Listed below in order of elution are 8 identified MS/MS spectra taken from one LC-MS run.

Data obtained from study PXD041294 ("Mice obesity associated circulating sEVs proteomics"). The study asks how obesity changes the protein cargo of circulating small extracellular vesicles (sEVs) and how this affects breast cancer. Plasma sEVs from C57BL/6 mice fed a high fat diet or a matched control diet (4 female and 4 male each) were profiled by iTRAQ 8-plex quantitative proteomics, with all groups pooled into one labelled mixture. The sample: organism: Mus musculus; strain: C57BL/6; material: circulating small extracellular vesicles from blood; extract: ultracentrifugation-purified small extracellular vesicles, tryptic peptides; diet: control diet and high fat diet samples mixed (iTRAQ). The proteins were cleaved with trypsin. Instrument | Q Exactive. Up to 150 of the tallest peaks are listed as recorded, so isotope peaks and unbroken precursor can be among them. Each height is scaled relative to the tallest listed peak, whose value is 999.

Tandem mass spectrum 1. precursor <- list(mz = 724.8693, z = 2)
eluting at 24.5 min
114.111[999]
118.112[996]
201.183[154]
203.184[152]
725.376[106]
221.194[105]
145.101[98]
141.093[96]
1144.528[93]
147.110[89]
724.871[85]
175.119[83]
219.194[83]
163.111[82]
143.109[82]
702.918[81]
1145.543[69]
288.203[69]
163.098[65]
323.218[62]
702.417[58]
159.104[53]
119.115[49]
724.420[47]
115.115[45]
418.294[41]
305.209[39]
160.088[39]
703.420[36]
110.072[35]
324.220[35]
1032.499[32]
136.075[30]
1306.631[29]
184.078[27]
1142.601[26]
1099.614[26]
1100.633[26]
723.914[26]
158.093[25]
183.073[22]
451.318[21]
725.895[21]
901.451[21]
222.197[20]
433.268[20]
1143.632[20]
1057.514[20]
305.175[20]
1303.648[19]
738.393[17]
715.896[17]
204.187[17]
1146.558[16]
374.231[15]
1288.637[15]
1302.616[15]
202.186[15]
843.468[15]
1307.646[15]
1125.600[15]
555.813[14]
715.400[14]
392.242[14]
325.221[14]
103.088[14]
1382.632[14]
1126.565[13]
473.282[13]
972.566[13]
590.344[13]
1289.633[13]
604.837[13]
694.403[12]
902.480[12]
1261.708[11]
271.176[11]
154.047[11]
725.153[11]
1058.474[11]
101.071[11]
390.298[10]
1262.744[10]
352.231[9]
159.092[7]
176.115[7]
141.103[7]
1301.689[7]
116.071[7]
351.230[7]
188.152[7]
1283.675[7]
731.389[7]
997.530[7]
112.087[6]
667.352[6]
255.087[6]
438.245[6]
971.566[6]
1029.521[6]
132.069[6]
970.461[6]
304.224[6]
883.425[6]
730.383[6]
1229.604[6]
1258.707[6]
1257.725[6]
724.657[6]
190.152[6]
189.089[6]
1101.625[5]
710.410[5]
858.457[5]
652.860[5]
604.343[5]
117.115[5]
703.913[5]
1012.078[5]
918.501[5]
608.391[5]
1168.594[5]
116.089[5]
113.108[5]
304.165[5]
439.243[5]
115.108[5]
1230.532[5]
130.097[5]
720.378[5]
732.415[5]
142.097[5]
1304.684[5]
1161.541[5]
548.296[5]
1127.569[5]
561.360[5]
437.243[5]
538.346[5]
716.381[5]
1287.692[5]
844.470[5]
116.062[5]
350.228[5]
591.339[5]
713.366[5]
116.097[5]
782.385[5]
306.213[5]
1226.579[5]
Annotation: y1+ = 175.12 | y2+ = 288.20 | y6+ = 782.39 | y7+ = 883.43 | y8+ = 970.46 | y9+ = 1057.51 | b1+ = 392.24 | b4+ = 667.35 | b5+ = 738.39 | b6+ = 901.45 | b7+ = 1032.50 | b8+ = 1161.54 | y1-NH3+ = 158.09 | y2-NH3+ = 271.18 | b3-H2O+ = 548.30 | b5-H2O+ = 720.38 | precursor++ = 724.87 | immonium R-NH3 = 112.09 | immonium Y = 136.08 | tag ion = 305.21 | reporter = 113.11 | reporter = 114.11 | reporter = 115.11 | reporter = 115.12 | reporter = 117.12 | reporter = 118.11 | reporter = 119.12 | tag ion 13C = 306.21 | precursor++ 13C = 725.38
Assignment: [iTRAQ8plex]-SSSTAYMELR 85%; else something else 15%
Chemical formula: C54[13C]7H101N16[15N]O21S
Mass error: -3.0 ppm
Bond coverage: 9 of 9
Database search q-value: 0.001

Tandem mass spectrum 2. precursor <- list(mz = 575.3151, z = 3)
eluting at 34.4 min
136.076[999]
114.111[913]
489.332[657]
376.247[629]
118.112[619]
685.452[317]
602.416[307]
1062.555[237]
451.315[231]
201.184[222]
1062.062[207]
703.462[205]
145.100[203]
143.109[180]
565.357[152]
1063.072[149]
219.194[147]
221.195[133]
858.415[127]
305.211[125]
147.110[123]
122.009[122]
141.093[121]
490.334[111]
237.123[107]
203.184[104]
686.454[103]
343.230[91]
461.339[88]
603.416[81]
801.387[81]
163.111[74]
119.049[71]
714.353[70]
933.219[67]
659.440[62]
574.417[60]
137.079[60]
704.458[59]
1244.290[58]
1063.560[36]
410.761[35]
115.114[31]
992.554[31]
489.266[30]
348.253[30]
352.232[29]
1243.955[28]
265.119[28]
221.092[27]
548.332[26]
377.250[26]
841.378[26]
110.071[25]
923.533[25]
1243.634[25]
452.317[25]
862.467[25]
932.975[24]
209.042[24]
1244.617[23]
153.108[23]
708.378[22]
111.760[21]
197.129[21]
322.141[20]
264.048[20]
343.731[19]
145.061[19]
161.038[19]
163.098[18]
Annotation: y1+ = 451.32 | y2+ = 565.36 | y3+ = 714.35 | y4+ = 801.39 | y5+ = 858.42 | b1+ = 376.25 | b2+ = 489.33 | b3+ = 602.42 | b4+ = 703.46 | y2-NH3+ = 548.33 | y5-NH3+ = 841.38 | b4-H2O+ = 685.45 | b7-H2O+ = 992.55 | a1+ = 348.25 | a2+ = 461.34 | precursor++ = 862.47 | int GS = 145.06 | int YG = 221.09 | int TY-CO = 237.12 | int C[+45.9877]N = 264.05 | int TY = 265.12 | immonium Y = 136.08 | tag ion = 305.21 | reporter = 114.11 | reporter = 115.11 | reporter = 118.11 | immonium Y 13C = 137.08 | b1+ 13C = 377.25 | y1+ 13C = 452.32 | b2+ 13C = 490.33 | b3+ 13C = 603.42 | b4-H2O+ 13C = 686.45
Assignment: [+304.2054]-ALLTYGSC[+45.9877]NK[+304.2054] 90%

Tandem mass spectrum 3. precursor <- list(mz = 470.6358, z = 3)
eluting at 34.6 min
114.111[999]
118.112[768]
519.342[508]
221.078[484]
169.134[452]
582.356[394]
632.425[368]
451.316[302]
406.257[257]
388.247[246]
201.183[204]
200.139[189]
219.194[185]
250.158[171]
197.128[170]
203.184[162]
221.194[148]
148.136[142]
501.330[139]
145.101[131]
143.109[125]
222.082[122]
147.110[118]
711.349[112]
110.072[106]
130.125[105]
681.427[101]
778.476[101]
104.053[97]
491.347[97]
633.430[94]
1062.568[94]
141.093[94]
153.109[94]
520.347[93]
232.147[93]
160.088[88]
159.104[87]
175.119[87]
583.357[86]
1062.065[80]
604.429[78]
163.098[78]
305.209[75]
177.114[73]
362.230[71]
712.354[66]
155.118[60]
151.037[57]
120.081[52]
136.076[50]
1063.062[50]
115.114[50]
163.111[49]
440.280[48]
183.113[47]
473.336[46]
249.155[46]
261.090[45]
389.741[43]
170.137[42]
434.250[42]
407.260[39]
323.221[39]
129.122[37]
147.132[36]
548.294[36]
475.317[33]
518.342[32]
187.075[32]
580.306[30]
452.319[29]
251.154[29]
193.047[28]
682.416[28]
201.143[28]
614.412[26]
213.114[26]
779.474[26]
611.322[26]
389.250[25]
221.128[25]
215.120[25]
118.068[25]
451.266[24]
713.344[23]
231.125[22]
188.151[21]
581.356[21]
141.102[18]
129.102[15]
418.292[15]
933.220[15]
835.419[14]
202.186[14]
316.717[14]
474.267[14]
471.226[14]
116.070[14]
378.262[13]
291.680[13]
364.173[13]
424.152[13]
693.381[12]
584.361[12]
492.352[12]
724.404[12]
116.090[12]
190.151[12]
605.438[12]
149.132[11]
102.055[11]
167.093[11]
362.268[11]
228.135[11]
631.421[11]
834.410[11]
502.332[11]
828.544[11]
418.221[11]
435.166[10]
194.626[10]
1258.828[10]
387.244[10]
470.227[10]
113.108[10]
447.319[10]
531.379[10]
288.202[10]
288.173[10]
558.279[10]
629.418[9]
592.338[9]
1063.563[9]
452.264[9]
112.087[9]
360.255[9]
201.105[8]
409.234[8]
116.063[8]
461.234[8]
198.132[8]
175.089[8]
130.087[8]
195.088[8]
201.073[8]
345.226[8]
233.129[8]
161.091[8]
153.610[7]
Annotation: y1+ = 451.32 | y2+ = 582.36 | y2++ = 291.68 | y3+ = 681.43 | y4+ = 778.48 | y4++ = 389.74 | b1+ = 406.26 | b2+ = 519.34 | b3+ = 632.43 | b5+ = 828.54 | b2-H2O+ = 501.33 | b3-H2O+ = 614.41 | a1+ = 378.26 | a2+ = 491.35 | a3+ = 604.43 | immonium M = 104.05 | tag ion = 305.21 | reporter = 113.11 | reporter = 114.11 | reporter = 115.11 | reporter = 118.11 | b1+ 13C = 407.26 | y1+ 13C = 452.32 | a2+ 13C = 492.35 | b2-H2O+ 13C = 502.33 | b2+ 13C = 520.35 | y2+ 13C = 583.36 | y2+ 13C2 = 584.36 | b3+ 13C = 633.43 | y4+ 13C = 779.47
Assignment: [iTRAQ8plex]-TLLPVMK[iTRAQ8plex] 99%
Chemical formula: C51[13C]14H116N14[15N]2O15S
Mass error: -5.8 ppm
Bond coverage: 6 of 6
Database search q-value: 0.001

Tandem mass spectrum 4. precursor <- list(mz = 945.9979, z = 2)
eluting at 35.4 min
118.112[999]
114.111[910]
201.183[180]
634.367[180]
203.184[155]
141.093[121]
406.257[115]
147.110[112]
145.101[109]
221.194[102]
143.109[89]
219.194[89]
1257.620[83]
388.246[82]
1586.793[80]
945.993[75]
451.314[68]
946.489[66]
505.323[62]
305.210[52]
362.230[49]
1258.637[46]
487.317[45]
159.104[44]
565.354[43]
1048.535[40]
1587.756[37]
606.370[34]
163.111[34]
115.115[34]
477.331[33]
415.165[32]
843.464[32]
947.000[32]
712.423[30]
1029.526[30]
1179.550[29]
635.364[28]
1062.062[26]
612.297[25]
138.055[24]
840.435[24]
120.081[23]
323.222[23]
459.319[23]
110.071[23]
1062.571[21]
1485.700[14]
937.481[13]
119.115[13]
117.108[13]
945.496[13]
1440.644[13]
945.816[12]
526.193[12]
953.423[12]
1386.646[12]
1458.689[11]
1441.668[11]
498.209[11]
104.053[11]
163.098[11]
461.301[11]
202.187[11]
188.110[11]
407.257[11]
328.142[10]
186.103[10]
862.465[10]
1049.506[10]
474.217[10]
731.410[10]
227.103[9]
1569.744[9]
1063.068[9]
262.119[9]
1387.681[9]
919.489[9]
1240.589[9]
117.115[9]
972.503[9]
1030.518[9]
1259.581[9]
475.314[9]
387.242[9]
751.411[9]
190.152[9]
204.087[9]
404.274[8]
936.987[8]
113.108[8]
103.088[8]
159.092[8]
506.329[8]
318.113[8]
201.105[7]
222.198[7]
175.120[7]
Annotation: y1+ = 451.31 | y2+ = 565.35 | y3+ = 712.42 | y4+ = 843.46 | y5+ = 972.50 | y6+ = 1029.53 | y8+ = 1257.62 | y9+ = 1386.65 | b1+ = 406.26 | b2+ = 505.32 | b3+ = 634.37 | b4+ = 731.41 | b5+ = 862.47 | b6+ = 919.49 | b7+ = 1048.54 | b8+ = 1179.55 | y8-NH3+ = 1240.59 | b2-H2O+ = 487.32 | a2+ = 477.33 | a3+ = 606.37 | precursor-H2O++ = 936.99 | precursor-NH3++ = 937.48 | precursor++ = 945.99 | immonium M = 104.05 | tag ion = 305.21 | reporter = 113.11 | reporter = 114.11 | reporter = 115.12 | reporter = 117.11 | reporter = 117.12 | reporter = 118.11 | reporter = 119.12 | b1+ 13C = 407.26 | b2+ 13C = 506.33 | precursor++ 13C = 946.49
Assignment: [iTRAQ8plex]-TVEPMGEMFNK[iTRAQ8plex] 99%
Chemical formula: C69[13C]14H135N19[15N]2O24S2
Mass error: -1.5 ppm
Bond coverage: 10 of 10
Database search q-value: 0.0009

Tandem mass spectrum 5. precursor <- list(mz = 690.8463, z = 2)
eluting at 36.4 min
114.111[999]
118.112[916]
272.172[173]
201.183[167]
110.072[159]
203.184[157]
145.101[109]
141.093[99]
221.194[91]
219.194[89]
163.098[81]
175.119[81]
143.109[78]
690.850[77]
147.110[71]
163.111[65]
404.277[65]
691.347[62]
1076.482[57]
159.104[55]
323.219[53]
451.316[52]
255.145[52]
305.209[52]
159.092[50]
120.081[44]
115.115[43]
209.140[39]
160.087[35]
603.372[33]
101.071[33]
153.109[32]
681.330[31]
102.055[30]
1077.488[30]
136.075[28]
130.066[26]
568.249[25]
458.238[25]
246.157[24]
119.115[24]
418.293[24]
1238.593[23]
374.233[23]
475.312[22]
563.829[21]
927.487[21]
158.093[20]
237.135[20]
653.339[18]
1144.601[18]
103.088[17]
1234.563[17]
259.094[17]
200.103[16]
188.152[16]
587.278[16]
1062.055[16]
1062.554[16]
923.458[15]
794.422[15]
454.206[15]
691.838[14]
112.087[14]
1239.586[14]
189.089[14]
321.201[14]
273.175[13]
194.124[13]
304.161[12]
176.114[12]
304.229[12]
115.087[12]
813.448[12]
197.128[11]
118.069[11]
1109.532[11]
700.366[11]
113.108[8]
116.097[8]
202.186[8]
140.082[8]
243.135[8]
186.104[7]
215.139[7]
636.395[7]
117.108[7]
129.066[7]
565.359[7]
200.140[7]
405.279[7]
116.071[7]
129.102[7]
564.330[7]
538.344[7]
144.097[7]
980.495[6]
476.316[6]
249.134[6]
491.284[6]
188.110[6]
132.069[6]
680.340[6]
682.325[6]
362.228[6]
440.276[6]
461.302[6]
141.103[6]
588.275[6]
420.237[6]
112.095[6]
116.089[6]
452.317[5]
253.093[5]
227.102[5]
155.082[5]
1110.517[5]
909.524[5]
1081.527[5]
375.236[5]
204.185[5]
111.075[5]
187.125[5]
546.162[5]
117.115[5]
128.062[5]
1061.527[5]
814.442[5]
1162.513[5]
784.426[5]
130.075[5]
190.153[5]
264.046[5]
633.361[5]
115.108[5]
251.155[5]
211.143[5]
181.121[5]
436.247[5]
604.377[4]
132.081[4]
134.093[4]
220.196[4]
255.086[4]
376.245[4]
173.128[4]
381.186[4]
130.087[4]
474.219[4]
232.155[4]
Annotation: y1+ = 175.12 | y2+ = 272.17 | y4+ = 458.24 | y5+ = 587.28 | y6+ = 700.37 | y7+ = 813.45 | y8+ = 927.49 | b1+ = 454.21 | b2+ = 568.25 | b3+ = 681.33 | b4+ = 794.42 | b5+ = 923.46 | b6+ = 980.50 | b7+ = 1109.53 | y1-NH3+ = 158.09 | y2-NH3+ = 255.15 | a3+ = 653.34 | a7+ = 1081.53 | precursor-NH3++ = 682.33 | precursor++ = 690.85 | immonium E = 102.06 | immonium R-NH3 = 112.09 | reporter = 113.11 | reporter = 114.11 | reporter = 115.11 | reporter = 115.12 | reporter = 117.11 | reporter = 117.12 | reporter = 118.11 | reporter = 119.12 | y2+ 13C = 273.18 | precursor++ 13C = 691.35
Assignment: [+304.2054]-C[+45.9877]NILEGEPR 90%

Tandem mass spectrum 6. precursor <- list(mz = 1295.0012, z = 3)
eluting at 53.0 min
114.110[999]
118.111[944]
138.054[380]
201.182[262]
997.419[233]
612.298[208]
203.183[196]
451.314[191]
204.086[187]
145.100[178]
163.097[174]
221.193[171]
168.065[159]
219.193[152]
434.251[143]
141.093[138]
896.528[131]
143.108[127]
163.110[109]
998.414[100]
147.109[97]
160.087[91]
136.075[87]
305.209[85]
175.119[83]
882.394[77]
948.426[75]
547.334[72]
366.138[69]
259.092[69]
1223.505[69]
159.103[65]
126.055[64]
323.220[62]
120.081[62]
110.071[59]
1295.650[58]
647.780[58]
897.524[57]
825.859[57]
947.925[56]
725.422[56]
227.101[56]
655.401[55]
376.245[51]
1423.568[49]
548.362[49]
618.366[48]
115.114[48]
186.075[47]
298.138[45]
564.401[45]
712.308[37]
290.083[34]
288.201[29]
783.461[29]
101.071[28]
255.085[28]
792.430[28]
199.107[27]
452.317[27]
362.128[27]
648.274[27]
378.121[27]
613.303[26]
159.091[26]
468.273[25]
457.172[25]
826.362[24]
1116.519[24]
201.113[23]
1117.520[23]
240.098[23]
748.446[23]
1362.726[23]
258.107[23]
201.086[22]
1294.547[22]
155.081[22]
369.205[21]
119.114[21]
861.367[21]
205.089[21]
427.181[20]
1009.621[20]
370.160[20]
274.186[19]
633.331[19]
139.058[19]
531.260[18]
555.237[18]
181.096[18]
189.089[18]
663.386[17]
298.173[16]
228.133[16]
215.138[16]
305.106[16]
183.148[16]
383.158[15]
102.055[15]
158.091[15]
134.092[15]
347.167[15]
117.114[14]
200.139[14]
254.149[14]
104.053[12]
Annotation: y1+ = 451.31 | y3+ = 655.40 | y4+ = 783.46 | y6+ = 1009.62 | b1+ = 434.25 | b2+ = 547.33 | b3+ = 618.37 | b5+ = 882.39 | b6+ = 997.42 | b8+ = 1223.51 | immonium Q = 101.07 | immonium E = 102.06 | immonium H = 110.07 | immonium Y = 136.08 | tag ion = 305.21 | reporter = 114.11 | reporter = 115.11 | reporter = 117.11 | reporter = 118.11 | reporter = 119.11 | y1+ 13C = 452.32 | b6+ 13C = 998.41
Assignment: [+304.2054]-ELAC[+45.9877]DDPEAEQVALLAVDYLNNHLLQGFK[+304.2054] 90%

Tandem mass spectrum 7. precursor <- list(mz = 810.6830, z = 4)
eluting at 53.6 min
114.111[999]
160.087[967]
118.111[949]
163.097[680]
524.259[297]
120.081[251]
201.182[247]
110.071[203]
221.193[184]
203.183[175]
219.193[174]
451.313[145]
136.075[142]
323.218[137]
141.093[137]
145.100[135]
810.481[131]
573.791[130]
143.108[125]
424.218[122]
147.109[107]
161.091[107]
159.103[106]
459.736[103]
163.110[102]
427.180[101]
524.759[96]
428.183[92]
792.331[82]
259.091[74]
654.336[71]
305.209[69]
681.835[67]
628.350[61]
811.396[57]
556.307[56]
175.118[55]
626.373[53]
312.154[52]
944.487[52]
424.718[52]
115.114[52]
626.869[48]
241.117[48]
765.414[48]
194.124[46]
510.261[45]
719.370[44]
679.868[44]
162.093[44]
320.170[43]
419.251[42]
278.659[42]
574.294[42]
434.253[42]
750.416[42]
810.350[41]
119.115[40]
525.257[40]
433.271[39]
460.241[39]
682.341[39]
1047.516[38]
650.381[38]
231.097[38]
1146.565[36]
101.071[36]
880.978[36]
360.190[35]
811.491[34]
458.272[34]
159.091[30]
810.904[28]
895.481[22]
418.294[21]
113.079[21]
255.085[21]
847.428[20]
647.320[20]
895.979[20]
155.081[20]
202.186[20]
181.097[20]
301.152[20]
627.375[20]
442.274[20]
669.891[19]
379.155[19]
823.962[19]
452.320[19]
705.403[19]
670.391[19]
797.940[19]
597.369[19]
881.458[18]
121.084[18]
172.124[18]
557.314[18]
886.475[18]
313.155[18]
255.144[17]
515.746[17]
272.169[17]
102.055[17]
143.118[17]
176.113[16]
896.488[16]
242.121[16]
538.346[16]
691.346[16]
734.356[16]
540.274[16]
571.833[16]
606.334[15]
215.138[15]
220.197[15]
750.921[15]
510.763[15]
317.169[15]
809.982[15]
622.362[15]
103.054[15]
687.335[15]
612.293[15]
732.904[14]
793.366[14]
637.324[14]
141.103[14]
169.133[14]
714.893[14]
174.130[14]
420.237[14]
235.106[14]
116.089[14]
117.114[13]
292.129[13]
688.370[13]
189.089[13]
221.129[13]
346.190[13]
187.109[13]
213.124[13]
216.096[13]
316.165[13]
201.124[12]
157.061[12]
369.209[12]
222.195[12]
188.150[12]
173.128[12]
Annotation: y1+ = 451.31 | y6++ = 650.38 | y8++ = 750.42 | y9++ = 823.96 | y10++ = 880.98 | b1+ = 419.25 | b2+ = 556.31 | b2++ = 278.66 | b3+ = 719.37 | b3++ = 360.19 | b4+ = 847.43 | b4++ = 424.22 | b5++ = 459.74 | b6+ = 1047.52 | b6++ = 524.26 | b7+ = 1146.57 | b7++ = 573.79 | b8++ = 647.32 | b6-NH3++ = 515.75 | b9-H2O++ = 681.84 | immonium Q = 101.07 | immonium E = 102.06 | immonium H = 110.07 | immonium Y = 136.08 | tag ion = 305.21 | reporter = 114.11 | reporter = 115.11 | reporter = 117.11 | reporter = 118.11 | reporter = 119.12 | b4++ 13C = 424.72 | y1+ 13C = 452.32 | b5++ 13C = 460.24 | b6++ 13C = 524.76 | b6++ 13C2 = 525.26 | b2+ 13C = 557.31 | b7++ 13C = 574.29 | b9-H2O++ 13C = 682.34 | y8++ 13C = 750.92
Assignment: [iTRAQ8plex]-NHYQAEVFSVNFAESEEAK[iTRAQ8plex]K[iTRAQ8plex] 99%
Chemical formula: C124[13C]21H223N36[15N]3O44
Mass error: +0.1 ppm
Bond coverage: 13 of 19
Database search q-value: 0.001

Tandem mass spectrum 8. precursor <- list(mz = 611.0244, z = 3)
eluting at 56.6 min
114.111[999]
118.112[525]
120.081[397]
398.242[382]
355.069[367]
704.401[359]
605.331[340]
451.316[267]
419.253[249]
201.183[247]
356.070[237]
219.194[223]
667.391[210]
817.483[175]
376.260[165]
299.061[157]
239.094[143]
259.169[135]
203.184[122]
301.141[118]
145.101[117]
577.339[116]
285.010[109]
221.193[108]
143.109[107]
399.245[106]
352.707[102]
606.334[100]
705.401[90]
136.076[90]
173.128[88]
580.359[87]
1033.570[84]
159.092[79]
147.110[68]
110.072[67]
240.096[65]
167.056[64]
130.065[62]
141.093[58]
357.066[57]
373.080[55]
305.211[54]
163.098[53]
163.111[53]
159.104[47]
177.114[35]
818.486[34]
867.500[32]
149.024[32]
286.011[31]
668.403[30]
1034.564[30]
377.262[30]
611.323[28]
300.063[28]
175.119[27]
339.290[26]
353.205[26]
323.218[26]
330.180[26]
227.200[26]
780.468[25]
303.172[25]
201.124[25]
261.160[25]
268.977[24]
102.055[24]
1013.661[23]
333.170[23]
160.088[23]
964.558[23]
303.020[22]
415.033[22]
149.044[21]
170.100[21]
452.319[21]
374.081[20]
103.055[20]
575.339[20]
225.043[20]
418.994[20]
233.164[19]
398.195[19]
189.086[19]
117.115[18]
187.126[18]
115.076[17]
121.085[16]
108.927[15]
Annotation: y1+ = 451.32 | y2+ = 580.36 | y3+ = 667.39 | y4+ = 780.47 | y5+ = 867.50 | b1+ = 419.25 | b2+ = 605.33 | b3+ = 704.40 | b4+ = 817.48 | b5+ = 964.56 | b6-H2O+ = 1033.57 | a2+ = 577.34 | immonium E = 102.06 | immonium W = 159.09 | tag ion = 305.21 | reporter = 114.11 | reporter = 117.12 | reporter = 118.11 | y1+ 13C = 452.32 | b2+ 13C = 606.33 | b3+ 13C = 705.40 | b4+ 13C = 818.49 | b6-H2O+ 13C = 1034.56
Assignment: [iTRAQ8plex]-NWVLFSLSEK[iTRAQ8plex] 99%
Chemical formula: C72[13C]14H135N19[15N]2O22
Mass error: +0.7 ppm
Bond coverage: 9 of 9
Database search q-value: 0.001